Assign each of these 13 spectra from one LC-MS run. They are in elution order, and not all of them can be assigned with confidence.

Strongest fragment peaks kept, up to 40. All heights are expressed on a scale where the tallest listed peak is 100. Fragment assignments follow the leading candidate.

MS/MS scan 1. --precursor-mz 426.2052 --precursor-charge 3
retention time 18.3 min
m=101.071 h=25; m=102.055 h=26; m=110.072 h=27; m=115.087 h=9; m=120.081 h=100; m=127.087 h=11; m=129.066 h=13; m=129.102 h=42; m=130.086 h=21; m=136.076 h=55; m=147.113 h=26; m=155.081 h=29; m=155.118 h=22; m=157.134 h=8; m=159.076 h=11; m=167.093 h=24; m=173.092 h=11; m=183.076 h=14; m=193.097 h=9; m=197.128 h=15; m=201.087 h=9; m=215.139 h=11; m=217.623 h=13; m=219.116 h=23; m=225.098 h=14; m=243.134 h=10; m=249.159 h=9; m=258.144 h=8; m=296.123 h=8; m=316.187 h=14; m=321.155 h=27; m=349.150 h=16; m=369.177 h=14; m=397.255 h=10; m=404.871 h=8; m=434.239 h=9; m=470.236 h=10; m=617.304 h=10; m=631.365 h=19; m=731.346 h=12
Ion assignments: 147.11 (y1 +K), 470.24 (y3 +H[Carbamidomethyl]E), 617.30 (y4 +F), 731.35 (y5 +N), 129.10 (y1-H2O), 130.09 (y1-NH3), 258.14 (y2-H2O), 369.18 (b4-CH4SO), 219.12 (a2), 404.87 (p-CH4SO+++), 102.06 (immonium E), 110.07 (immonium H), 120.08 (immonium F)
Proposed peptides:
* M[Oxidation]VDALNFH[Carbamidomethyl]EK (75%)
Measured neutral mass: 1275.594 Da

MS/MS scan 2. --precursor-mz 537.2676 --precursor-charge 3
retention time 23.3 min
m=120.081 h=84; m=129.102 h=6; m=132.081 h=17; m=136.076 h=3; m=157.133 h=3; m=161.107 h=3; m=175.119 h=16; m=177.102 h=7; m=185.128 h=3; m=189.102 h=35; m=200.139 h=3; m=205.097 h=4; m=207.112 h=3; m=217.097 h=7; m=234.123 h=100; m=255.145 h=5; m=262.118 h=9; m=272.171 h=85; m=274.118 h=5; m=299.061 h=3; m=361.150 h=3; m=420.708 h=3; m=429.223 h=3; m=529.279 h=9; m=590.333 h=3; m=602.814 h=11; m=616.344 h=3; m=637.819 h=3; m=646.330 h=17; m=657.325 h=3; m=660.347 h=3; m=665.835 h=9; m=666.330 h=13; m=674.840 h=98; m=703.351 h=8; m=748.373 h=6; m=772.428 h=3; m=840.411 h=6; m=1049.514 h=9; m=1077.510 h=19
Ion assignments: none made
Proposed peptides: unassigned
Measured neutral mass: 1608.781 Da

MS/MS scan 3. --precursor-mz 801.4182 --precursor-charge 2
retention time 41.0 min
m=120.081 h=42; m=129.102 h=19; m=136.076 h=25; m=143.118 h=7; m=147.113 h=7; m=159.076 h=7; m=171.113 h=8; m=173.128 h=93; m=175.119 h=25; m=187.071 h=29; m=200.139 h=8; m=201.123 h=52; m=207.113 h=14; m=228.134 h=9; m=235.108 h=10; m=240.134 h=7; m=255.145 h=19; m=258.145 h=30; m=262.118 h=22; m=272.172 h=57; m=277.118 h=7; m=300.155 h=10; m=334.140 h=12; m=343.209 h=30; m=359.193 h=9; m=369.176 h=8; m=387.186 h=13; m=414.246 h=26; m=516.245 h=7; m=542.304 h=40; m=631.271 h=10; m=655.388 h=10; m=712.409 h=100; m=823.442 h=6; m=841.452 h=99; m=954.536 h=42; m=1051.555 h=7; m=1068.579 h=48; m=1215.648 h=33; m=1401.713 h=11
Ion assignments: 175.12 (y1 +R), 272.17 (y2 +P), 343.21 (y3 +A), 414.25 (y4 +A), 542.30 (y5 +Q), 655.39 (y6 +I), 712.41 (y7 +G), 841.45 (y8 +E), 954.54 (y9 +L), 1068.58 (y10 +N), 1215.65 (y11 +F), 1401.71 (y13 +GQ[Deamidated]), 201.12 (b2 +SL), 258.15 (b3 +G), 387.19 (b4 +Q[Deamidated]), 255.15 (y2-NH3), 823.44 (y8-H2O), 1051.56 (y10-NH3), 240.13 (b3-H2O), 369.18 (b4-H2O), 516.25 (b5-H2O), 631.27 (b6-NH3), 173.13 (a2), 359.19 (a4), 143.12 (internal LG-CO), 159.08 (internal GQ[Deamidated]-CO), 171.11 (internal LG), 187.07 (internal GQ[Deamidated]), 200.14 (internal NL-CO), 228.13 (internal NL), 262.12 (internal FN), 277.12 (internal Q[Deamidated]F), 300.16 (internal LGQ[Deamidated]), 334.14 (internal GQ[Deamidated]F), 120.08 (immonium F)
Proposed peptides:
* SLGQ[Deamidated]FNLEGIQAAPR (99%)
Modified residues: deamidation on Q4
Error: +0.6 ppm
Measured neutral mass: 1600.822 Da

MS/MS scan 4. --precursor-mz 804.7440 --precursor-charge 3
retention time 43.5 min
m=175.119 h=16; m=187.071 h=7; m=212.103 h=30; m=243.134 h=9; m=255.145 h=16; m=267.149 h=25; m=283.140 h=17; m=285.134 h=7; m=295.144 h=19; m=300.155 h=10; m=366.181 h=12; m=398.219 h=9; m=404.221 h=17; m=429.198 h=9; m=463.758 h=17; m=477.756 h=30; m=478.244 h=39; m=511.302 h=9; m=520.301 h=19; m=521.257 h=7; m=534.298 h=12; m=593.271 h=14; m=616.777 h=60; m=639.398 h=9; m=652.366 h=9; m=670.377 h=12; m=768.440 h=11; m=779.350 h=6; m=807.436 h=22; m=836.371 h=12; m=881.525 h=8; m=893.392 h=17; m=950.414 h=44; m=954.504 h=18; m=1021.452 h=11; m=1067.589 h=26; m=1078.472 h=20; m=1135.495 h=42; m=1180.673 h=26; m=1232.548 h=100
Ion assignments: none made
Proposed peptides: none found
Measured neutral mass: 2411.210 Da

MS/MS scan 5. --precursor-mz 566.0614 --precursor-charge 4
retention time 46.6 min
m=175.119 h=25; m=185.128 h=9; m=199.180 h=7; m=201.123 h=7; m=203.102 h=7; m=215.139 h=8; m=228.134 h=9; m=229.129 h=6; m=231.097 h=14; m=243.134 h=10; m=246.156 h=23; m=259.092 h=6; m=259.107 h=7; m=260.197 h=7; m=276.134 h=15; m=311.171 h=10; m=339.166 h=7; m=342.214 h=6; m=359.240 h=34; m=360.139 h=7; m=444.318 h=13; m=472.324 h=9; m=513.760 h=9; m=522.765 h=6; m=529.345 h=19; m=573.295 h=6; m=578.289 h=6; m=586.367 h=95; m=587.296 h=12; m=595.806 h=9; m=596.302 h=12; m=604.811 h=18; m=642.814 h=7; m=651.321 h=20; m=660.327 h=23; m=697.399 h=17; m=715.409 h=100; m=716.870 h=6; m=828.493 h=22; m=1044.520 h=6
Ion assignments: 175.12 (y1 +R), 246.16 (y2 +A), 359.24 (y3 +L), 472.32 (y4 +L), 529.35 (y5 +G), 586.37 (y6 +G), 715.41 (y7 +E), 828.49 (y8 +L), 1044.52 (b9), 522.77 (b9++), 596.30 (b10++ +F), 660.33 (b11++ +Q), 716.87 (b12++ +I), 229.13 (y2-NH3), 342.21 (y3-NH3), 697.40 (y7-H2O), 311.17 (b3-H2O), 513.76 (b9-H2O++), 587.30 (b10-H2O++), 651.32 (b11-H2O++), 185.13 (internal LA), 203.10 (internal TE-CO), 215.14 (internal IT), 228.13 (internal GGL), 231.10 (internal TE), 243.13 (internal LE), 259.09 (internal EE), 276.13 (internal FQ), 360.14 (internal TEE)
Proposed peptides:
* EAKKDITEEFQILEGGLLAR isolated at M+1 (99%)
Modified residues: none
Measured neutral mass: 2260.216 Da (M+1 peak)

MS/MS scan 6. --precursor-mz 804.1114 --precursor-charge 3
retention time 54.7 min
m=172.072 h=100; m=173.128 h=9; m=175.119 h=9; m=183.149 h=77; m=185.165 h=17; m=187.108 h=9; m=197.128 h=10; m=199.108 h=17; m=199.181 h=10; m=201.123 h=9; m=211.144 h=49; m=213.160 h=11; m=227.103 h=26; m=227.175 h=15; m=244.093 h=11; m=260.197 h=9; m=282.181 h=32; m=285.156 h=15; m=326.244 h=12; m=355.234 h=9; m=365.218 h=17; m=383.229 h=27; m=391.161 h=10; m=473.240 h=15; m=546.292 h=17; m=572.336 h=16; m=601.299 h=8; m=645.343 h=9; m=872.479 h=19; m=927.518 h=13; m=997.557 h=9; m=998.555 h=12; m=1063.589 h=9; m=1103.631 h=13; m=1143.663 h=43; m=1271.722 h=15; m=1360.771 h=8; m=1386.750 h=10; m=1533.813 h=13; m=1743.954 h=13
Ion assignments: 260.20 (y2 +LK), 1143.66 (y10), 572.34 (y10++), 1271.72 (y12 +GA), 1386.75 (y13 +D), 1533.81 (y14 +F), 1743.95 (y16 +PI), 872.48 (y16++), 1063.59 (y20++), 172.07 (b2 +[Carbamidomethyl]-GG), 285.16 (b3 +L), 244.09 (internal DGA), 282.18 (internal PIA), 383.23 (internal PIAT), 391.16 (internal FDGA), 473.24 (internal PIFD), 601.30 (internal PIFDGA)
Proposed peptides:
* [Carbamidomethyl]-GGLPIATPIFDGAPESSIKELLK (40%)
Measured neutral mass: 2409.312 Da

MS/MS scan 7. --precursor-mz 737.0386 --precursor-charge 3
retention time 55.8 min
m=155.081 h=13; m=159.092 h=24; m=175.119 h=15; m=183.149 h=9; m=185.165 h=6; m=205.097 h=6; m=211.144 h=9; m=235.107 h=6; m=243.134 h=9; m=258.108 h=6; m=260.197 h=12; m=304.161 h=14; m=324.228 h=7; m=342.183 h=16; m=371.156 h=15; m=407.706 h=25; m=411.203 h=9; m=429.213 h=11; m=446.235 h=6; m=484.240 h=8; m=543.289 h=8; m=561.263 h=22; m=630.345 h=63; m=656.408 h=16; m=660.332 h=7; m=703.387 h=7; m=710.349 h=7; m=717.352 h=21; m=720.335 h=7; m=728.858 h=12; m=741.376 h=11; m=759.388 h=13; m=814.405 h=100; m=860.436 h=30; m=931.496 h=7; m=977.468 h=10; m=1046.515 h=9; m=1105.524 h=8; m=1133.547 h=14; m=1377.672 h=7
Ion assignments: 175.12 (y1 +R), 304.16 (y2 +E), 561.26 (y5 +GAE), 660.33 (y6 +V), 717.35 (y7 +G), 814.41 (y8 +P), 407.71 (y8++), 977.47 (y9 +Y), 1105.52 (y11 +GA), 342.18 (b3 +MPI), 703.39 (b6 +ITF), 931.50 (b8 +ID), 155.08 (internal PG), 183.15 (internal PI-CO), 211.14 (internal PI), 235.11 (internal AY), 258.11 (internal GAE), 324.23 (internal PII)
Proposed peptides:
* MPIITFIDTAGAYPGVGAEER isolated at M+1 (99%)
Modified residues: none
Measured neutral mass: 2208.094 Da (M+1 peak)

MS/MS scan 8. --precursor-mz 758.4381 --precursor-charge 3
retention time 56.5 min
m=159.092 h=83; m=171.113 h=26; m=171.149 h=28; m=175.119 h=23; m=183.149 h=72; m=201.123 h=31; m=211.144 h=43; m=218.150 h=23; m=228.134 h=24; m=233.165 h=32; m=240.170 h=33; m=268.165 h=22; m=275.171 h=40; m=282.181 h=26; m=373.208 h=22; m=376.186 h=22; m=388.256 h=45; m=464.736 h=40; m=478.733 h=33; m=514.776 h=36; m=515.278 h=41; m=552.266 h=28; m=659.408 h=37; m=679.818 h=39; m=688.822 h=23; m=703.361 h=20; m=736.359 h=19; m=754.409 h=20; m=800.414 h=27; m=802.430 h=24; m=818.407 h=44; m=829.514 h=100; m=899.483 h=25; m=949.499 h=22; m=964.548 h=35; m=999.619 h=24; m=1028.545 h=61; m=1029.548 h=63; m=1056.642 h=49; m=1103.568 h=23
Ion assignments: 218.15 (y2 +AK), 275.17 (y3 +G), 388.26 (y4 +I), 659.41 (y7 +SAI), 829.51 (y9 +GL), 999.62 (y11 +GI), 1056.64 (y12 +G), 800.41 (b8), 899.48 (b9 +V), 1103.57 (b11 +FG), 1028.55 (b10-H2O), 514.78 (b10-H2O++), 201.12 (a2), 228.13 (internal GLG), 515.28 (b10-H2O++ isotope), 1029.55 (b10-H2O isotope)
Proposed peptides:
* VEKGDTVAVFGLGGIGLSAIIGAK isolated at M+1 (90%)
Modified residues: none
Measured neutral mass: 2272.292 Da (M+1 peak)

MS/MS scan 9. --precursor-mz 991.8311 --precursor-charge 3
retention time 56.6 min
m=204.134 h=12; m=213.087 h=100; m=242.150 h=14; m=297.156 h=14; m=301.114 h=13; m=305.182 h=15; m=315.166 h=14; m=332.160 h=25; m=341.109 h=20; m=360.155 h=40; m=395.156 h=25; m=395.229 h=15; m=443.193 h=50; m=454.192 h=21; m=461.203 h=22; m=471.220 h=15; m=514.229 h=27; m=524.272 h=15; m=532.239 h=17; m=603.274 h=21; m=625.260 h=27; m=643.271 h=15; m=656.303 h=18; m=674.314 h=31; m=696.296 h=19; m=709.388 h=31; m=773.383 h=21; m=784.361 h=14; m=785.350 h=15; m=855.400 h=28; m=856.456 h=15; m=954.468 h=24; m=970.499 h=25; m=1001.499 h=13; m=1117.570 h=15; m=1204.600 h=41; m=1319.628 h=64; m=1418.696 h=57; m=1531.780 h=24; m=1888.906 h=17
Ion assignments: 395.23 (y3 +FTK), 524.27 (y4 +E), 709.39 (y5 +K[Carbamidomethyl]), 856.46 (y6 +F), 970.50 (y7 +N), 1117.57 (y8 +F), 1204.60 (y9 +S), 1319.63 (y10 +D), 1418.70 (y11 +V), 1531.78 (y12 +I), 1888.91 (y16), 1001.50 (y17++ +L), 297.16 (b3 +QAP), 395.16 (b4-NH3), 643.27 (b6-NH3), 784.36 (b8-H2O), 785.35 (b8-NH3), 855.40 (b9-H2O), 954.47 (b10-H2O), 213.09 (internal PD), 242.15 (internal AAV), 301.11 (internal NGE), 315.17 (internal K[Carbamidomethyl]E), 360.16 (internal PDF), 461.20 (internal PDFT), 532.24 (internal PDFTA), 603.27 (internal PDFTAA)
Proposed peptides:
* QAPDFTAAAVLGNGEIVDSFNFK[Carbamidomethyl]EFTK (70%)
Measured neutral mass: 2972.471 Da

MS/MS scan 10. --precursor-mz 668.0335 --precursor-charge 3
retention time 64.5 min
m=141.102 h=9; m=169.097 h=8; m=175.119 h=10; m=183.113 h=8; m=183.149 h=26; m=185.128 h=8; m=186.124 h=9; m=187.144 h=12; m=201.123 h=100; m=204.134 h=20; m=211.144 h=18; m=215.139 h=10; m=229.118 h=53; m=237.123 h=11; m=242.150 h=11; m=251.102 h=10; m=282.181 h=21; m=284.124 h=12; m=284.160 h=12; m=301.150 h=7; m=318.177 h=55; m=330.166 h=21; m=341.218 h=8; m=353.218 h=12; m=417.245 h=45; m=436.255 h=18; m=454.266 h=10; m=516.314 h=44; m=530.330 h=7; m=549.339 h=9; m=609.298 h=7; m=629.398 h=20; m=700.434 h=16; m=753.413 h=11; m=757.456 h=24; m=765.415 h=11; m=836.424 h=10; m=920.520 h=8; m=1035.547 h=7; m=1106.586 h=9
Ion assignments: none made
Proposed peptides: no peptide assigned
Measured neutral mass: 2001.079 Da

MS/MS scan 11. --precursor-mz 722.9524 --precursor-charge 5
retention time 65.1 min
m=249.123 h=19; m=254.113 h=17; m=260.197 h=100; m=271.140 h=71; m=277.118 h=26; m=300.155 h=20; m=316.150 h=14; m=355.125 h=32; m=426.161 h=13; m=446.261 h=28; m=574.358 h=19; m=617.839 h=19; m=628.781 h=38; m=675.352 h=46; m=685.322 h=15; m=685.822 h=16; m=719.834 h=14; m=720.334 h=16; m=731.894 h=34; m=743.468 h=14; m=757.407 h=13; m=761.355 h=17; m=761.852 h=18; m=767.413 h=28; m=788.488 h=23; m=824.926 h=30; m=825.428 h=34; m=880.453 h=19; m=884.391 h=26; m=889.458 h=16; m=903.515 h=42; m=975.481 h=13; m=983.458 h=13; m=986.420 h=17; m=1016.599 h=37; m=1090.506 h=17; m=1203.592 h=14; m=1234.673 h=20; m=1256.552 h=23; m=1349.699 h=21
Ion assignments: 260.20 (y2 +IK), 446.26 (y4 +AD), 574.36 (y5 +K), 788.49 (y7 +TL), 903.52 (y8 +D), 1016.60 (y9 +L), 1234.67 (y11 +SM), 617.84 (y11++), 1349.70 (y12 +D), 675.35 (y12++), 731.89 (y13++ +L), 767.41 (y14++ +A), 824.93 (y15++ +D), 271.14 (b3 +NGV), 1256.55 (b11), 628.78 (b11++), 685.32 (b12++ +L), 254.11 (b3-NH3), 719.83 (b13-H2O++), 249.12 (internal TF), 277.12 (internal FE), 300.16 (internal GEL), 316.15 (internal LDS), 685.82 (b12++ isotope), 720.33 (b13-H2O++ isotope), 825.43 (y15++ isotope)
Proposed peptides:
* NGVEEIQHYGELSTFEQDALDSMLDTLKADIK isolated at M+1 (90%)
Modified residues: none
Measured neutral mass: 3609.726 Da (M+1 peak)

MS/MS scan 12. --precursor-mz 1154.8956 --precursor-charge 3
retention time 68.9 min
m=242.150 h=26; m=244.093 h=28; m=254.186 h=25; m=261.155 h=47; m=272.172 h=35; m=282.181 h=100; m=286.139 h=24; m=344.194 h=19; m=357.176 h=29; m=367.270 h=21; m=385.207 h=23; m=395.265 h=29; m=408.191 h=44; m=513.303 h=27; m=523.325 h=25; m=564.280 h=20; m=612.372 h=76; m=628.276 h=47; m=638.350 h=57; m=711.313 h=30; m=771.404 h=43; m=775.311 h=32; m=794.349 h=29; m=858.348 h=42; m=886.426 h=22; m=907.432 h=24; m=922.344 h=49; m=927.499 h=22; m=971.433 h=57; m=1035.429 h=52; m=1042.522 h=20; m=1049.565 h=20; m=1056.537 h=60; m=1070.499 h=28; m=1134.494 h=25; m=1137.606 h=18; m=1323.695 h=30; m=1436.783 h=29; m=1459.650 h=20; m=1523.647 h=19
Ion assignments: 261.16 (y2 +NK), 408.19 (y3 +M[Oxidation]), 628.28 (y5 +GY), 922.34 (y7 +MM[Dioxidation]), 1035.43 (y8 +L), 1134.49 (y9 +V), 1523.65 (y13), 1070.50 (y18++), 771.40 (b6), 886.43 (b7 +D), 1056.54 (b9 +GL), 1323.70 (b12 +VPA), 1436.78 (b13 +I), 344.19 (y3-CH4SO), 564.28 (y5-CH4SO), 858.35 (y7-CH4SO), 971.43 (y8-CH4SO), 1459.65 (y13-CH4SO), 282.18 (internal PAI), 286.14 (internal DGL), 357.18 (internal IQD), 385.21 (internal VDGL), 395.27 (internal PAII), 523.33 (internal PAIIQ), 638.35 (internal PAIIQD)
Proposed peptides:
* IDWEKVDGLVPAIIQDFSSSQVLMM[Dioxidation]GYM[Oxidation]NK (25%)
* IDWEKVDGLVPAIIQDFSSSQVLM[Dioxidation]MGYM[Oxidation]NK (15%)
These differ only in where the modification sits.
Measured neutral mass: 3461.665 Da

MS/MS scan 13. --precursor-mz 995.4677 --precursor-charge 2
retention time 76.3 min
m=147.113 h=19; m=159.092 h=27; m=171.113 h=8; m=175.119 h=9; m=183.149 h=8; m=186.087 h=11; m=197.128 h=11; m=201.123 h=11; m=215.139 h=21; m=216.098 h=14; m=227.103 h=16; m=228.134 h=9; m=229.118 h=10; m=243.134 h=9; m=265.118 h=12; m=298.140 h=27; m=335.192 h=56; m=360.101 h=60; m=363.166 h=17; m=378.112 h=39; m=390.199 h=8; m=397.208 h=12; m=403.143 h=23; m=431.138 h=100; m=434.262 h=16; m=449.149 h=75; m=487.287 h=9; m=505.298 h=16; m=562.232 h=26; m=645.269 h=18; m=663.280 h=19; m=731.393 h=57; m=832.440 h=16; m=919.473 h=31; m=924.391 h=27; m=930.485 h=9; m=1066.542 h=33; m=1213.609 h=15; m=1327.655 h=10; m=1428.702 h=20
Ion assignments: 147.11 (y1 +K), 335.19 (y3 +ST), 434.26 (y4 +V), 505.30 (y5 +A), 731.39 (y7 +PE), 832.44 (y8 +T), 919.47 (y9 +S), 1066.54 (y10 +F), 1213.61 (y11 +F), 1327.66 (y12 +N), 1428.70 (y13 +T), 378.11 (b3 +C[Pyro-carbamidomethyl]FS), 449.15 (b4 +A), 562.23 (b5 +I), 663.28 (b6 +T), 924.39 (b8 +NF), 487.29 (y5-H2O), 360.10 (b3-H2O), 431.14 (b4-H2O), 645.27 (b6-H2O), 171.11 (internal AV), 197.13 (internal IT-H2O), 215.14 (internal IT), 216.10 (internal TN), 227.10 (internal PE), 298.14 (internal PEA), 363.17 (internal TNF), 397.21 (internal PEAV)
Proposed peptides:
* C[Pyro-carbamidomethyl]FSAITNFFSTPEAVSTK (70%)
Measured neutral mass: 1988.921 Da

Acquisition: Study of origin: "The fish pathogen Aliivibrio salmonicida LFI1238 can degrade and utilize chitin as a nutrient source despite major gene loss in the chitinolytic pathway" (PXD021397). This sample is of Aliivibrio salmonicida LFI1238 origin. Sample details: strain: LFI1238; medium: minimal medium with 1% beta-chitin as sole carbon source; time: mid-exponential phase. Digestion was done with trypsin. Acquisition: HCD on Q Exactive.